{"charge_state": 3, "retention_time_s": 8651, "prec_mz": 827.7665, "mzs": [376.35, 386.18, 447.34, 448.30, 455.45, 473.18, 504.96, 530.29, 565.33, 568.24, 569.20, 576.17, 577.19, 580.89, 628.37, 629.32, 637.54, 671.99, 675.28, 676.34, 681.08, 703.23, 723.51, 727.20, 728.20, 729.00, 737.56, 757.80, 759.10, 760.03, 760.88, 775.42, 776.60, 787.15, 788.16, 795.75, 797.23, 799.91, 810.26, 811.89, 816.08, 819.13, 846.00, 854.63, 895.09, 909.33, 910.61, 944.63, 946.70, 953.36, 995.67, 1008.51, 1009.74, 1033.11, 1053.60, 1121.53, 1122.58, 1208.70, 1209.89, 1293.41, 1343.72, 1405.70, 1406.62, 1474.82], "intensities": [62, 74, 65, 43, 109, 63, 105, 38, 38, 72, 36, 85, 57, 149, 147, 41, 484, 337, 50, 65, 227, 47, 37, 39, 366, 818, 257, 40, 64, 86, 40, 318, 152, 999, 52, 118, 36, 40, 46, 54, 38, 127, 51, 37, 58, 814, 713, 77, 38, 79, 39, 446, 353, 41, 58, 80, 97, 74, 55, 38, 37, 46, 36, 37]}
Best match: [TMT6plex]-AEVVFPC[Carbamidomethyl]QLSIVPSC[Carbamidomethyl]IYNR
Probability: 0.90
Mods: a TMT 6/10/11-plex tag on the N-terminus, carbamidomethylation on C7 and carbamidomethylation on C15 | Formula: C108[13C]4H178N27[15N]O31S2 | Matched intensity: 51% | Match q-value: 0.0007 | From protein: Eukaryotic translation initiation factor 5B (PAPYR_201, A0ABQ8UV46) | Residues: 868-886 | Neutral mass: 2480.278 Da | Order not fixed by the main ion series: A1-V4, P6-Q8, P13-C15, I16-R19
Interpreted peaks:
m/z 455.45: y7 2+
m/z 504.96: y8 2+
m/z 565.33: y4
m/z 580.89: b8 2+
m/z 628.37: b4
m/z 629.32: b4 M+1
m/z 637.54: b9 2+
m/z 671.99: b10-H2O 2+
m/z 681.08: b10 2+
m/z 737.56: b11 2+
m/z 775.42: b5
m/z 776.60: b5 M+1
m/z 787.15: b12 2+
m/z 909.33: y7
m/z 1008.51: y8
m/z 1121.53: y9
m/z 1208.70: y10
m/z 1209.89: y10 M+1

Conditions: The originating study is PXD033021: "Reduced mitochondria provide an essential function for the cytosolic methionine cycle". The sample analysed here came from Paratrimastix pyriformis. Recorded for this sample: material: cells; tmt channels: differential centrifugation subcellular fractions (LOPIT). Digest: trypsin. The peptide ions were fragmented by CID; the mass spectrometer was Orbitrap Fusion. Fragments were measured at unit resolution, so match them within 0.5 m/z.